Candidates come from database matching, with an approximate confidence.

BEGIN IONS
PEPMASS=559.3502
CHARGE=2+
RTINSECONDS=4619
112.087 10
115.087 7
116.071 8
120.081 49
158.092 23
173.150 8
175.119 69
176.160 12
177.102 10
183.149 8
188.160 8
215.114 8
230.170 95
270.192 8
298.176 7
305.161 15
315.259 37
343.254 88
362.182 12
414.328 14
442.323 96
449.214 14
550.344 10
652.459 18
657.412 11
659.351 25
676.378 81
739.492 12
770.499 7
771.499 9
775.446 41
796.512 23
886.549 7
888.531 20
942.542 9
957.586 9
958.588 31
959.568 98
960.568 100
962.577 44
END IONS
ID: [TMT6plex]-LVPLSGFR (99%)
Theoretical neutral mass: 1116.6858 Da
Intensity explained: 64%
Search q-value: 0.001
Source protein: VanY D-Ala-D-Ala carboxypeptidase. Metallo peptidase. MEROPS family M15B (Synpcc7942_1672, Q31ML7)
Protein positions: 118-125
Protein's organism: Synechococcus elongatus
Observed mass: 1116.686 Da
Order not shown by the fragments: P3-L4
Assigned peaks:
* 175.12 = y1
* 676.38 = y6
* 775.45 = y7
* 343.25 = b1
* 442.32 = b2
* 652.46 = b4
* 739.49 = b5
* 796.51 = b6
* 158.09 = y1-NH3
* 305.16 = y2-NH3
* 362.18 = y3-NH3
* 449.21 = y4-NH3
* 659.35 = y6-NH3
* 315.26 = a1
* 414.33 = a2
* 550.34 = prec-H2O 2+
* 298.18 = internal PLS
* 112.09 = immonium R-NH3
* 120.08 = immonium F
* 230.17 = intact tag

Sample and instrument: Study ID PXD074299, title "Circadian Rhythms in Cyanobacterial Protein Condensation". Sampled organism(s): Synechococcus elongatus PCC 7942 = FACHB-805. Experimental condition: strain: PCC 7942; time: dusk; extract: soluble supernatant fraction. The proteins had been digested by trypsin. The measurements used Orbitrap Fusion Lumos as the mass spectrometer and HCD for fragmentation.